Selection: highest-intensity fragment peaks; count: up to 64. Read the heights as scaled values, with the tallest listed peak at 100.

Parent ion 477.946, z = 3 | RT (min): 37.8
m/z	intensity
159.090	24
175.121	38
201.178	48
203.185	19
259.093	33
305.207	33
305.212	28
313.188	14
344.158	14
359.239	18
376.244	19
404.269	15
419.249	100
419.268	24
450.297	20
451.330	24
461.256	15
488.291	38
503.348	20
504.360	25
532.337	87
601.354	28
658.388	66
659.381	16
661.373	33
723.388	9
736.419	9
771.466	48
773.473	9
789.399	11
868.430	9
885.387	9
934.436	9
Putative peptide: [iTRAQ8plex]-NIELGLEALR
Estimated probability: 99%
Modified residues: an iTRAQ 8-plex tag on the N-terminus | Chemical formula: C56[13C]7H110N17[15N]O19 | Monoisotopic mass: 1430.8400 Da | Measured neutral mass: 1430.816 Da | Order taken from the database: G5-L6, A8-L9
Peak assignments: y(1) 175.12, intact tag 305.21, y(3) 359.24, b(1) 419.25, y(4) 488.29, b(2) 532.34, y(6) 658.39, b(3) 661.37, y(7) 771.47

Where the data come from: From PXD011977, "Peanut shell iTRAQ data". The sample was taken from Arachis hypogaea. Recorded for this sample: run type: fraction series; material: shell; extract: high-pH reversed-phase peptide fraction; itraq channels: mixed treatment conditions. Digestion was done with trypsin. Spectra were acquired on TripleTOF 5600.